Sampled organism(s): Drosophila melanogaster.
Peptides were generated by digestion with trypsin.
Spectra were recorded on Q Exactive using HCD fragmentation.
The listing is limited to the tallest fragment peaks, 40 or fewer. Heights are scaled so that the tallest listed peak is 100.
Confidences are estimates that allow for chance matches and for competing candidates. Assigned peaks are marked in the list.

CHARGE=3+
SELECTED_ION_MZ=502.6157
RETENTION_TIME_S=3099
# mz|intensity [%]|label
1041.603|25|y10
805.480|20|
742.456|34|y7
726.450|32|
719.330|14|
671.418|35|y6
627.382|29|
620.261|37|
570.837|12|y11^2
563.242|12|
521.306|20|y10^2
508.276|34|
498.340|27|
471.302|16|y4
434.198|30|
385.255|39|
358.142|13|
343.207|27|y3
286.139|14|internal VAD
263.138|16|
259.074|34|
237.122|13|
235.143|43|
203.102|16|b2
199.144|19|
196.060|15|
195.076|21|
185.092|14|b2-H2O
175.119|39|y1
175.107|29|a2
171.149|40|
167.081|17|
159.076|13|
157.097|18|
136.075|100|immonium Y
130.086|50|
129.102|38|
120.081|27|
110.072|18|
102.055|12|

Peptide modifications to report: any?
No.

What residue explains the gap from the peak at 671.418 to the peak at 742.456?
The spacing comes out at 71.038. That corresponds to alanine (A), residue mass 71.037.

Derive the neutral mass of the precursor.
Subtract 1.00728 from the m/z and multiply the result by 3: 1504.825 Da.

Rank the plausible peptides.
TTYVADLASLKPAR
How sure: almost certain

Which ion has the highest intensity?
You are looking at immonium Y at m/z 136.075, which corresponds to the immonium ion of tyrosine.

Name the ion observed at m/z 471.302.
m/z: 471.302 | Ion: y4 | Description: the last 4 residues (KPAR), charge 1+

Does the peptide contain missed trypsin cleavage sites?
The peptide contains none.